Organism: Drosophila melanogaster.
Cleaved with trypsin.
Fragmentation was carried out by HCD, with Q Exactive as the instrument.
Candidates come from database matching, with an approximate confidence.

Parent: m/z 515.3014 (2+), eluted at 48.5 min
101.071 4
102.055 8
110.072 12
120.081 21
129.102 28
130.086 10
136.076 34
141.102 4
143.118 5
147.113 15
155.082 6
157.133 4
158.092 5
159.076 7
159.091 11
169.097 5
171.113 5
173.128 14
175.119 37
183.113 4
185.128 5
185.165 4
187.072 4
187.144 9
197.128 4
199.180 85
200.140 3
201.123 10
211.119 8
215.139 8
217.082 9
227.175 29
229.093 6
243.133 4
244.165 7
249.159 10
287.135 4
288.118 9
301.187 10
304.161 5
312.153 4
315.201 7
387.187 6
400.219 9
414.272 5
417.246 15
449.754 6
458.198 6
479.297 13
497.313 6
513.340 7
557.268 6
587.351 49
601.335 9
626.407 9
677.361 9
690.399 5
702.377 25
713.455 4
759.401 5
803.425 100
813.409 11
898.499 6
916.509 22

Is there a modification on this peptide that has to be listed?
Nope.

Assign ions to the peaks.
175.119 (y(1) +R); 304.161 (y(2) +E); 417.246 (y(3) +L); 587.351 (y(5) +AV); 702.377 (y(6) +D); 803.425 (y(7) +T); 916.509 (y(8) +L); 227.175 (b(2) +IL); 158.092 (y(1)-NH3); 287.135 (y(2)-NH3); 400.219 (y(3)-NH3); 898.499 (y(8)-H2O); 449.754 (y(8)-H2O²⁺); 199.180 (a(2)); 143.118 (internal AV-CO); 159.076 (internal DA-CO); 171.113 (internal AV); 187.072 (internal DA); 187.144 (internal LT-CO); 197.128 (internal LT-H2O); 215.139 (internal LT); 217.082 (internal TD); 243.133 (internal LE); 288.118 (internal TDA); 387.187 (internal TDAV); 102.055 (imm. E)

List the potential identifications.
ILTDAVLER
Posterior probability: 0.99